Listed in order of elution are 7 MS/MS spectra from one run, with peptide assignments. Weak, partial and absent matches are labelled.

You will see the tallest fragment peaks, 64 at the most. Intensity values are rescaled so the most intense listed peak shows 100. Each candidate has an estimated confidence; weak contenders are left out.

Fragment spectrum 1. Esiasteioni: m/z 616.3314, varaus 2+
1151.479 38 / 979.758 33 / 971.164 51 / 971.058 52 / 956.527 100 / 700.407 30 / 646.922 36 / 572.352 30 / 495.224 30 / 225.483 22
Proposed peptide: M[Oxidation]KQQQIGQVR [probable, 90%]
Modifications: oxidation on M1
Molecular formula: C50H90N18O16S
Matched peaks: [(572.352, "y5"), (700.407, "y6"), (956.527, "y8")]

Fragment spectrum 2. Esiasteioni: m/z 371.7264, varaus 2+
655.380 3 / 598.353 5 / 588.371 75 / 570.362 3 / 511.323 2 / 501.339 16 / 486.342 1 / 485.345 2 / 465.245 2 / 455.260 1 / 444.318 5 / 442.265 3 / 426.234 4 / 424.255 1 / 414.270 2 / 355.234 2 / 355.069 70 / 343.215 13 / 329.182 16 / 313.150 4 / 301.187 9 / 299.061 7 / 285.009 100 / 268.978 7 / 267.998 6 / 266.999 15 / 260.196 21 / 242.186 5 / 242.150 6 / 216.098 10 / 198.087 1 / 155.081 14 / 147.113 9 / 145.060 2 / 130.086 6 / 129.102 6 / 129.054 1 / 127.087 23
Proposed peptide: GPSGAILK [confident, 98%]
Modifications: none
Molecular formula: C33H59N9O10
Matched peaks: [(127.087, "a2"), (129.102, "y1-H2O"), (130.086, "y1-NH3"), (147.113, "y1"), (155.081, "b2"), (198.087, "int. SGA-H2O"), (216.098, "int. SGA"), (242.150, "int. GAI"), (242.186, "y2-H2O"), (260.196, "y2"), (313.150, "int. PSGA"), (329.182, "int. SGAI"), (343.215, "y7++"), (355.234, "int. GAIL"), (426.234, "int. PSGAI"), (444.318, "y4"), (465.245, "b6-H2O"), (501.339, "y5"), (570.362, "y6-H2O"), (588.371, "y6")]

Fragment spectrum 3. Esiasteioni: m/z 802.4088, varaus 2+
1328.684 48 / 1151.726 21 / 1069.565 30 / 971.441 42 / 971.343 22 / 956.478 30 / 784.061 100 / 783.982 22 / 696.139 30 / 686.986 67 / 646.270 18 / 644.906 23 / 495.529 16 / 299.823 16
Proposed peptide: FQSTALINQNDQPK [possible, 60%] / something unlisted [possible, 40%]
Matched peaks: [(956.478, "y8"), (1069.565, "y9"), (1328.684, "y12")]

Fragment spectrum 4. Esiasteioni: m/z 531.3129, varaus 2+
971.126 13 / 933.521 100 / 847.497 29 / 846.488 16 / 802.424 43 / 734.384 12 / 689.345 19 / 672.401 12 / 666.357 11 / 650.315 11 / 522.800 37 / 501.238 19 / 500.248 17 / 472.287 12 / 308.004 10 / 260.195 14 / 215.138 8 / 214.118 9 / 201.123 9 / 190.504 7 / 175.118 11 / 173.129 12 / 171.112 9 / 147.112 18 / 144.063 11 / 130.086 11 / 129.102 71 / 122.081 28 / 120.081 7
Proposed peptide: KSGDISTILK [probable, 95%]
Modifications: none
Molecular formula: C46H84N12O16
Matched peaks: [(129.102, "y1-H2O"), (130.086, "y1-NH3"), (147.112, "y1"), (173.129, "int. IS-CO"), (201.123, "int. IS"), (215.138, "int. TI"), (260.195, "y2"), (522.800, "p-NH3++"), (689.345, "b7"), (802.424, "b8"), (846.488, "y8"), (933.521, "y9")]

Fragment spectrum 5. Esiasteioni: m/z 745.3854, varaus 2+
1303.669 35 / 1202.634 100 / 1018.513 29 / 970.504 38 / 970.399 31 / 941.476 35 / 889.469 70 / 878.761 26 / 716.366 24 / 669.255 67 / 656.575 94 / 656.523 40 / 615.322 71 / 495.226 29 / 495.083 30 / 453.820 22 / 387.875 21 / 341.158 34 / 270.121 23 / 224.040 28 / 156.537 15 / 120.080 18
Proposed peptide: WTALESGEIGSIAR [probable, 90%]
Modifications: none
Molecular formula: C65H104N18O22
Matched peaks: [(270.121, "b2-H2O"), (341.158, "b3-H2O"), (889.469, "y9"), (1018.513, "y10"), (1202.634, "y12"), (1303.669, "y13")]

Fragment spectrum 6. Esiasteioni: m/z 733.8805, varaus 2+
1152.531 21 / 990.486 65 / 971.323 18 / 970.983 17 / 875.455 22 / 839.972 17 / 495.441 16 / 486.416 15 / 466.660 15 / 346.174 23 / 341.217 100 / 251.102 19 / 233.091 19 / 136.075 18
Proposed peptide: YSLIDGTQFTPPK [probable, 90%]
Modifications: none
Molecular formula: C68H103N15O21
Matched peaks: [(136.075, "imm. Y"), (233.091, "b2-H2O"), (251.102, "b2"), (341.217, "y3"), (346.174, "b3-H2O"), (875.455, "y8"), (990.486, "y9")]

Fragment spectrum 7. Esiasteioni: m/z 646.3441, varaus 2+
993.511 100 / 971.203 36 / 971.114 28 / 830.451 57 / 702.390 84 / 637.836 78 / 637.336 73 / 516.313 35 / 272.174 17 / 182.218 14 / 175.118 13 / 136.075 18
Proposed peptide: QGIYQWEVIR [confident, 98%]
Modifications: none
Molecular formula: C60H90N16O16
Matched peaks: [(136.075, "imm. Y"), (175.118, "y1"), (516.313, "y4"), (637.336, "p-H2O++"), (637.836, "p-H2O++ iso1"), (702.390, "y5"), (830.451, "y6"), (993.511, "y7")]

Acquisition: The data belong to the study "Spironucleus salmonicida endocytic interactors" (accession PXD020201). Derived from Spironucleus salmonicida. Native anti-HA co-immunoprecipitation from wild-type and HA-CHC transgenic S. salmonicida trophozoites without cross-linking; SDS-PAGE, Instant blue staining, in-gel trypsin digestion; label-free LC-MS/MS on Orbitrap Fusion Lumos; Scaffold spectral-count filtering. Proteolysis: trypsin. Spectrometer: Orbitrap Fusion Lumos.